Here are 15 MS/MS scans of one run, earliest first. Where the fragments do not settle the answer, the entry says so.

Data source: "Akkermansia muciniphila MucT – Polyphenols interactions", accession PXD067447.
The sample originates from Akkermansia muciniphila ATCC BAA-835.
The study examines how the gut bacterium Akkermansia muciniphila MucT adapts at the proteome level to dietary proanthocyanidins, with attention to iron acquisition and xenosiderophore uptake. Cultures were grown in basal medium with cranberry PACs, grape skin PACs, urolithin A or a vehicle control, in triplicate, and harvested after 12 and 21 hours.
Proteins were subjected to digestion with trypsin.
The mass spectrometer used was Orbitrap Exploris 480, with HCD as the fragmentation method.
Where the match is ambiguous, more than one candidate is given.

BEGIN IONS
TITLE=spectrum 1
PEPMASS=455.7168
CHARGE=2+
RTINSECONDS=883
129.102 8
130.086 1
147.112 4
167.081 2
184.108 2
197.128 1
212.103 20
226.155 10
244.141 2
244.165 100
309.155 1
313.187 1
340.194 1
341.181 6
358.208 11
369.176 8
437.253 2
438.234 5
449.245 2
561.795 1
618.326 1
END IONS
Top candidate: EYGADSLR, possible, 60%
Fragment ions: {"y6": 618.326, "y3-NH3": 358.208}

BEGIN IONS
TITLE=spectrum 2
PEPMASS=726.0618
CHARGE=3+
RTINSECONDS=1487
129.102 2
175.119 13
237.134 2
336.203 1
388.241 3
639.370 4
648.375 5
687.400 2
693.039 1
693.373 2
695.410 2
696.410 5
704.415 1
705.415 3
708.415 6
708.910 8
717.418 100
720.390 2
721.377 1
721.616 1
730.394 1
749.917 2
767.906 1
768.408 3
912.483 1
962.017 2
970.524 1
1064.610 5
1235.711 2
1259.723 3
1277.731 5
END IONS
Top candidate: VHVVGADGTGRDRIPAWITR, possible, 60%
Fragment ions: {"y1": 175.119, "y13 2+": 749.917, "y18 2+": 970.524, "y19 3+": 693.039, "b2": 237.134, "b3": 336.203, "y17-NH3 2+": 912.483, "y18-NH3 2+": 962.017, "parent-NH3 3+": 720.390, "y19 3+ 13C": 693.373}

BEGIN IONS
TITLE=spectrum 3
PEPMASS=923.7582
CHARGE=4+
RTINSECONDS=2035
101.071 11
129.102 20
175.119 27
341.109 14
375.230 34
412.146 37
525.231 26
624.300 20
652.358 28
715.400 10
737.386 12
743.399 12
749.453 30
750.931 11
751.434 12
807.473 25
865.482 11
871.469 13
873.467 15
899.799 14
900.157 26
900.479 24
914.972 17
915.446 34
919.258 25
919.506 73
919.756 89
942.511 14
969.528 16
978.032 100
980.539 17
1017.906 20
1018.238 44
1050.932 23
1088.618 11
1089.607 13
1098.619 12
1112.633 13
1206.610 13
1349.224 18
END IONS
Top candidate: QGGDALVLIKPQFELQPEDIGPGGIVRDPALHRR, probable, 90%
Modifications: none | Explained intensity: 74% | Bond coverage: 10 of 33 | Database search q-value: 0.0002 | Organism: Akkermansia muciniphila
Fragment ions: {"y1": 175.119, "y6": 749.453, "y6 2+": 375.230, "y14 2+": 750.931, "y15 2+": 807.473, "y18 2+": 978.032, "y18 3+": 652.358, "y24 2+": 1349.224, "y25 3+": 942.511, "y27 3+": 1017.906, "y28 3+": 1050.932, "y29 3+": 1088.618, "y18-NH3 2+": 969.528, "y20-H2O 2+": 1089.607, "b4-NH3": 341.109, "b5-NH3": 412.146, "b6-NH3": 525.231, "b7-NH3": 624.300, "b8-NH3": 737.386, "a1": 101.071, "parent-H2O 4+": 919.258, "parent-NH3 4+": 919.506, "y14 2+ 13C": 751.434, "parent-NH3 4+ 13C": 919.756, "y27 3+ 13C": 1018.238}

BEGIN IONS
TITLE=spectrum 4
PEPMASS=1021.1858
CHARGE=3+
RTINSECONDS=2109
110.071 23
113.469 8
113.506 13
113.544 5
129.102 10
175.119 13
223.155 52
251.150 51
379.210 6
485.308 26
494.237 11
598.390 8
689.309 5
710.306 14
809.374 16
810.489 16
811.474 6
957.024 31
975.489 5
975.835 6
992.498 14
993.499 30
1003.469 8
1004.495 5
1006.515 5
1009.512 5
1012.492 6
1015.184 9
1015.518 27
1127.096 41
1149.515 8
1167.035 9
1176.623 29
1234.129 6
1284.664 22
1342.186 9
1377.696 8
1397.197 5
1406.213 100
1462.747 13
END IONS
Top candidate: HIGADTDVPAGDIGVGGREIGYLFGQYKR, probable, 90%
Modifications: none | Explained intensity: 72% | Bond coverage: 10 of 28 | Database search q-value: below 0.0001 | Organism: Akkermansia muciniphila
Fragment ions: {"y1": 175.119, "y17 2+": 957.024, "y21 2+": 1127.096, "y22 2+": 1176.623, "y23 2+": 1234.129, "y24 2+": 1284.664, "y25 2+": 1342.186, "y26 2+": 1377.696, "y27 2+": 1406.213, "y28 2+": 1462.747, "b2": 251.150, "b4": 379.210, "b5": 494.237, "b7": 710.306, "b8": 809.374, "b12": 1149.515, "y27-H2O 2+": 1397.197, "a2": 223.155, "parent-H2O 3+": 1015.184, "parent-NH3 3+": 1015.518, "immonium H": 110.071}

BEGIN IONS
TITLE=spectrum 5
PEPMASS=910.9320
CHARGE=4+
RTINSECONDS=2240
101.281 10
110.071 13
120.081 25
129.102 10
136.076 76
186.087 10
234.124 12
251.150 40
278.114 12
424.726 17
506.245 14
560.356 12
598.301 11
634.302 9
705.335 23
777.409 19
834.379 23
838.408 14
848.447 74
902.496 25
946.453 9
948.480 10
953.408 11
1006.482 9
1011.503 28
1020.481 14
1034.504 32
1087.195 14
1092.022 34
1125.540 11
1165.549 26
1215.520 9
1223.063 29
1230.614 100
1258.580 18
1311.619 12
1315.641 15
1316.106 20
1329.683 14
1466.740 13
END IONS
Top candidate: LHPLVCNAYNADFDGDQMAVHVPLSVEAQMEAR, confident, 99%
Modifications: none | Explained intensity: 81% | Bond coverage: 19 of 32 | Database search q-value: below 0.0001 | Organism: Akkermansia muciniphila
Fragment ions: {"y4": 506.245, "y5": 634.302, "y6": 705.335, "y7": 834.379, "y9": 1020.481, "y11": 1230.614, "y12": 1329.683, "y13": 1466.740, "y17 2+": 948.480, "y19 2+": 1034.504, "y20 2+": 1092.022, "y21 2+": 1165.549, "y22 2+": 1223.063, "y23 2+": 1258.580, "b2": 251.150, "b5": 560.356, "b7": 777.409, "b8": 848.447, "b8 2+": 424.726, "b9": 1011.503, "b12": 1311.619, "int(NA)": 186.087, "int(YN)": 278.114, "int(PLVCNA)": 598.301, "immonium H": 110.071, "immonium F": 120.081, "immonium Y": 136.076}

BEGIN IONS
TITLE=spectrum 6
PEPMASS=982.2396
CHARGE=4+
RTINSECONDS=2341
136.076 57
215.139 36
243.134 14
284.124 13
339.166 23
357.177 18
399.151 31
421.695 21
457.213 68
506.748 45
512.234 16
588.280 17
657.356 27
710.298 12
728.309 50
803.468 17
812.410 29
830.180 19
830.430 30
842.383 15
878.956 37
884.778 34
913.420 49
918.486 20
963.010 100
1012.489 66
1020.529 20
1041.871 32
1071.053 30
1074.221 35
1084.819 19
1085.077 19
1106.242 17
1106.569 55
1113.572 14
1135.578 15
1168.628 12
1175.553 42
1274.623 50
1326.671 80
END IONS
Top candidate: HGSITSMQAVYVPADDLTDPAPATTFAHLDSTVVLER, probable, 90%
Modifications: none | Explained intensity: 71% | Bond coverage: 13 of 36 | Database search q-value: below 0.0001 | Organism: Akkermansia muciniphila
Fragment ions: {"y7": 803.468, "y8": 918.486, "y10": 1168.628, "y15 2+": 830.430, "y16 2+": 878.956, "y18 2+": 963.010, "y19 2+": 1020.529, "y20 2+": 1071.053, "y25 2+": 1326.671, "y25 3+": 884.778, "b8": 842.383, "b8 2+": 421.695, "b9": 913.420, "b9 2+": 457.213, "b10": 1012.489, "b10 2+": 506.748, "b11": 1175.553, "b11 2+": 588.280, "b12": 1274.623, "int(IT)": 215.139, "int(LE)": 243.134, "int(PAD)": 284.124, "int(PADD)": 399.151, "int(PADDL)": 512.234, "immonium Y": 136.076}

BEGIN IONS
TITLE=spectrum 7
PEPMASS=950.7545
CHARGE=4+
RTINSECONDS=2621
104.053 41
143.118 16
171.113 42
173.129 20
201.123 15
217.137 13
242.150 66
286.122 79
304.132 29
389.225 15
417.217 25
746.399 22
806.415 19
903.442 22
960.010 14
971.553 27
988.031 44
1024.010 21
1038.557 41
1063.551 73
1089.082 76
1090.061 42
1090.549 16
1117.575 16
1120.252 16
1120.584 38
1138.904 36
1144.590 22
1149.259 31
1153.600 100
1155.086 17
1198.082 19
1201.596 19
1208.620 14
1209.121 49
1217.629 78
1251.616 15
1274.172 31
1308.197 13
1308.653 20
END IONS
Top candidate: VAALSGLPVTYILTHDSVAVGEDGPTHQPVETISGLR, possible, 60%
Fragment ions: {"y9": 971.553, "y14 2+": 746.399, "y24 2+": 1251.616, "y30 3+": 1063.551, "y32 3+": 1120.252, "y33 3+": 1149.259, "b2": 171.113, "b3": 242.150, "a2": 143.118, "y32 3+ 13C": 1120.584}

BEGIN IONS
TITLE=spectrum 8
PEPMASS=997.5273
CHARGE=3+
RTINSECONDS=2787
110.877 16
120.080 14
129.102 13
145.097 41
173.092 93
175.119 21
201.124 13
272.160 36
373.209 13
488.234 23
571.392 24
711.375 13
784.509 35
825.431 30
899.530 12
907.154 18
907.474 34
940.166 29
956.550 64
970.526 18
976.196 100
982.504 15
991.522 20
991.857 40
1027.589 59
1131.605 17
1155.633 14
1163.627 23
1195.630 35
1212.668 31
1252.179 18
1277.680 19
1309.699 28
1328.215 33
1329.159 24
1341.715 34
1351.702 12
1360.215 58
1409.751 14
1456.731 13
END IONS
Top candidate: TAVTDIEM[Oxidation]FRKLLDEGQAGDNVGLLLR, confident, 99%
Modifications: oxidation on M8 | Explained intensity: 88% | Bond coverage: 16 of 26 | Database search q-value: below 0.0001 | Organism: Akkermansia muciniphila
Fragment ions: {"y1": 175.119, "y5": 571.392, "y7": 784.509, "y8": 899.530, "y9": 956.550, "y10": 1027.589, "y11": 1155.633, "y12": 1212.668, "y13": 1341.715, "y14": 1456.731, "y21 2+": 1195.630, "y22 2+": 1252.179, "y23 2+": 1309.699, "y24 2+": 1360.215, "y25 2+": 1409.751, "y25 3+": 940.166, "b2": 173.092, "b3": 272.160, "b4": 373.209, "b5": 488.234, "b12 2+": 711.375, "b14 2+": 825.431, "b17 2+": 982.504, "y21-CH4SO 2+": 1163.627, "y23-CH4SO 2+": 1277.680, "y24-CH4SO 2+": 1328.215, "y24-NH3 2+": 1351.702, "a2": 145.097, "parent-CH4SO 3+": 976.196, "parent-H2O 3+": 991.522, "parent-NH3 3+": 991.857, "int(VT)": 201.124, "immonium F": 120.080}

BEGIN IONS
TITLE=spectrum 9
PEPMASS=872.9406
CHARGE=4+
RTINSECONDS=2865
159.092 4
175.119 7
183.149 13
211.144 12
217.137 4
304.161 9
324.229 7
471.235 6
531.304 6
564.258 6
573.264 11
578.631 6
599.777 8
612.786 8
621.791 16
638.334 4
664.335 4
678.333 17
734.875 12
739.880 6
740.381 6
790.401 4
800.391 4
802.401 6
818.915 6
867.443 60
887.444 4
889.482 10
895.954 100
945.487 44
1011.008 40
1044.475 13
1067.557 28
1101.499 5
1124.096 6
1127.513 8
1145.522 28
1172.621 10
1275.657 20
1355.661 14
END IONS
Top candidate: NFRLPEDGDTPIIMVGPGTGIAPFRAFWEER, probable, 90%
Modifications: none | Explained intensity: 88% | Bond coverage: 14 of 30 | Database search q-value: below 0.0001 | Organism: Akkermansia muciniphila
Fragment ions: {"y1": 175.119, "y2": 304.161, "y12 2+": 739.880, "y13 2+": 790.401, "y14 2+": 818.915, "y15 2+": 867.443, "y15 3+": 578.631, "y16 2+": 895.954, "y17 2+": 945.487, "y18 2+": 1011.008, "y19 2+": 1067.557, "y20 2+": 1124.096, "y21 2+": 1172.621, "b4": 531.304, "b9": 1044.475, "b10": 1145.522, "b10 2+": 573.264, "b11 2+": 621.791, "b12": 1355.661, "b12 2+": 678.333, "b13 2+": 734.875, "b14 2+": 800.391, "y16-NH3 2+": 887.444, "b10-H2O": 1127.513, "b10-H2O 2+": 564.258, "b11-H2O 2+": 612.786, "int(LP-CO)": 183.149, "int(LP)": 211.144, "int(PII)": 324.229, "immonium W": 159.092, "y12 2+ 13C": 740.381}

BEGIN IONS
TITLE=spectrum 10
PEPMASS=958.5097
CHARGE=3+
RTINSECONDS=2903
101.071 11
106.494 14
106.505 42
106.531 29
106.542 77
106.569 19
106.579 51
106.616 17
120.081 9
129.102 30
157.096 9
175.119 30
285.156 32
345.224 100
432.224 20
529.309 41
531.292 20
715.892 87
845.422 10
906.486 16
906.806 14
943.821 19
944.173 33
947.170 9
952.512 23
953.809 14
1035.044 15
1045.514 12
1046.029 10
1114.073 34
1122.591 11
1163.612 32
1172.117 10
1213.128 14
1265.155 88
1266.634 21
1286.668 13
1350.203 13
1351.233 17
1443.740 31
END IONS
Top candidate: GVQFVVGTPGRVMDLMESGALRLDGLR, probable, 90%
Modifications: none | Explained intensity: 61% | Bond coverage: 9 of 26 | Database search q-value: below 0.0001 | Organism: Akkermansia muciniphila
Fragment ions: {"y1": 175.119, "y3": 345.224, "y10 2+": 529.309, "y13 2+": 715.892, "y21 2+": 1122.591, "y22 2+": 1172.117, "b2": 157.096, "b3": 285.156, "b4": 432.224, "b5": 531.292, "b14": 1443.740, "b24 2+": 1265.155, "b26 2+": 1350.203, "y19-NH3 2+": 1035.044, "y21-NH3 2+": 1114.073, "y22-NH3 2+": 1163.612, "y23-NH3 2+": 1213.128, "y24-NH3 2+": 1286.668, "a2": 129.102, "parent-H2O 3+": 952.512, "immonium Q": 101.071, "immonium F": 120.081}

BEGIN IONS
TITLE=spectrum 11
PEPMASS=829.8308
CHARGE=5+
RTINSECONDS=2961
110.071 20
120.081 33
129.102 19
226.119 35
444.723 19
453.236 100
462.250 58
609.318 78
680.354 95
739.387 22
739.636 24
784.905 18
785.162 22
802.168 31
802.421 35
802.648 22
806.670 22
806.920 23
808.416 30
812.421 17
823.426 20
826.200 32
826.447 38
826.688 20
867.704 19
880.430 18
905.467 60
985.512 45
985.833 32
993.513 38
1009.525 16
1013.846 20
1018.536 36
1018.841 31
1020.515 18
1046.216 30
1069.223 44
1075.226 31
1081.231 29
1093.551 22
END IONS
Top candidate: IWDAHTVGILPDGRTQMFIATHLLHEVTSPQAFGMVR, probable, 90%
Modifications: none | Explained intensity: 47% | Bond coverage: 9 of 36 | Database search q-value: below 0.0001 | Organism: Akkermansia muciniphila
Fragment ions: {"y4": 462.250, "y5": 609.318, "y6": 680.354, "y7": 808.416, "y8": 905.467, "y8 2+": 453.236, "y10": 1093.551, "y27 3+": 1013.846, "b8": 880.430, "b9": 993.513, "y8-NH3 2+": 444.723, "int(PQ)": 226.119, "immonium H": 110.071, "immonium F": 120.081}

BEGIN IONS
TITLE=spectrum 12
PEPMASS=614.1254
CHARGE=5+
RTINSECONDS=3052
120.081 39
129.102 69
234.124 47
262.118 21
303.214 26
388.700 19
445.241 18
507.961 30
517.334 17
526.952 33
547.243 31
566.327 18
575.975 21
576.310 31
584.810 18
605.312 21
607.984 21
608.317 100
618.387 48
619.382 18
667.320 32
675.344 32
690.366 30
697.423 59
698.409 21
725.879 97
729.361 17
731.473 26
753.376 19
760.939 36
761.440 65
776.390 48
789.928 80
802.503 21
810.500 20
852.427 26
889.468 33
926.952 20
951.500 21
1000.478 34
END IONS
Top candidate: KGTPLSLIASVFNQEGTKEFAELMGDKR, possible, 60%
Fragment ions: {"y2": 303.214, "y16 2+": 926.952, "y17 2+": 1000.478, "y17 3+": 667.320, "y19 3+": 729.361, "b7": 697.423, "b8": 810.500, "b6-H2O": 566.327, "immonium F": 120.081}
Likely co-fragmented peptide: NFKAEVYVLTKEEGGR, charge 3, m/z 613.99; its peaks: b2 262.118, y5 547.243, y6 675.344, y7 776.390, b7 852.427, y8 889.468

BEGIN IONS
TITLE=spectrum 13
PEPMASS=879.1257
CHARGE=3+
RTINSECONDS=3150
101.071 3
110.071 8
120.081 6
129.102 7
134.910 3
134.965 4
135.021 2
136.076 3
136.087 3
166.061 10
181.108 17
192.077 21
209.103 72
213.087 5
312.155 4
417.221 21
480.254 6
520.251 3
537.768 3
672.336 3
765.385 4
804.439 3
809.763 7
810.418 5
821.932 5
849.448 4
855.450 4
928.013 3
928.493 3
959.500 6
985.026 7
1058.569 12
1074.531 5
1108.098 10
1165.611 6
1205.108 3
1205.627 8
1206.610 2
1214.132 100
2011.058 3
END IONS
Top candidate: AHPDVFNVLLQVLDDGRITDGQGR, probable, 90%
Modifications: none | Explained intensity: 81% | Bond coverage: 12 of 23 | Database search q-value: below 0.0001 | Organism: Akkermansia muciniphila
Fragment ions: {"y4": 417.221, "y9": 959.500, "y9 2+": 480.254, "y10": 1074.531, "y10 2+": 537.768, "y14 2+": 765.385, "y15 2+": 821.932, "y17 2+": 928.013, "y18 2+": 985.026, "y19 2+": 1058.569, "y20 2+": 1108.098, "y21 2+": 1165.611, "y22 2+": 1214.132, "y22 3+": 809.763, "y23 3+": 855.450, "b2": 209.103, "b5": 520.251, "y22-NH3 2+": 1205.627, "a2": 181.108, "int(PD)": 213.087, "int(PDV)": 312.155, "int(PDVFNV)": 672.336, "immonium Q": 101.071, "immonium H": 110.071, "immonium F": 120.081}

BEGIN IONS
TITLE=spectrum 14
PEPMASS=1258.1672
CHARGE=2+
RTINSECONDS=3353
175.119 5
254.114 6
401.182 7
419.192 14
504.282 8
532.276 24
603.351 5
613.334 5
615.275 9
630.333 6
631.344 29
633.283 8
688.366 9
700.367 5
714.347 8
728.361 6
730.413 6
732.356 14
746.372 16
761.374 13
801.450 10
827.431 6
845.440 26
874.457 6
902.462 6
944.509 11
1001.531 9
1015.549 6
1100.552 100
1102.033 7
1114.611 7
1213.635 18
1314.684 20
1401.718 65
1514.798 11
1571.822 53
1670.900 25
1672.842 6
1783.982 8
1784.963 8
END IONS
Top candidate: VDVPSSFIVGISTLPEIMQNAAAR, confident, 99%
Modifications: none | Explained intensity: 78% | Bond coverage: 12 of 23 | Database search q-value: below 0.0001 | Organism: Akkermansia muciniphila
Fragment ions: {"y1": 175.119, "y6": 630.333, "y7": 761.374, "y8": 874.457, "y10": 1100.552, "y11": 1213.635, "y12": 1314.684, "y13": 1401.718, "y14": 1514.798, "y15": 1571.822, "y16": 1670.900, "y17": 1783.982, "b7": 732.356, "b8": 845.440, "b9": 944.509, "b10": 1001.531, "b11": 1114.611, "b7-H2O": 714.347, "b8-H2O": 827.431, "int(PSSF)": 419.192, "int(PSSFI)": 532.276, "int(PSSFIV)": 631.344}

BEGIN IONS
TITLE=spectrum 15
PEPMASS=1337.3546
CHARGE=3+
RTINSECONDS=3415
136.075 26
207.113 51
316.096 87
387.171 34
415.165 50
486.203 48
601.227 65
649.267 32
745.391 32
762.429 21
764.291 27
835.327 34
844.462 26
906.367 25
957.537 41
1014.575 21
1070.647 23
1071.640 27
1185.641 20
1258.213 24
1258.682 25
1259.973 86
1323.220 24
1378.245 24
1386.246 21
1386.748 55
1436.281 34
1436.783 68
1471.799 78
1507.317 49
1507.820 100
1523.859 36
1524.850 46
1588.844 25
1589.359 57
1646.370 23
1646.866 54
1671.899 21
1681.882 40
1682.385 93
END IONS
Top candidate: AYPCDVADYAAVQETMAAILKDFPQIDILVNNAGITR, probable, 90%
Modifications: none | Explained intensity: 43% | Bond coverage: 9 of 36 | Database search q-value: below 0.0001 | Organism: Akkermansia muciniphila
Fragment ions: {"y7": 745.391, "y8": 844.462, "y9": 957.537, "y10": 1070.647, "y11": 1185.641, "y14": 1523.859, "y14 2+": 762.429, "y25 2+": 1386.246, "b6": 649.267, "b8": 835.327, "a2": 207.113, "int(PCD)": 316.096, "int(PCDV)": 415.165, "int(PCDVA)": 486.203, "int(PCDVAD)": 601.227, "immonium Y": 136.075, "y25 2+ 13C": 1386.748, "y14 13C": 1524.850}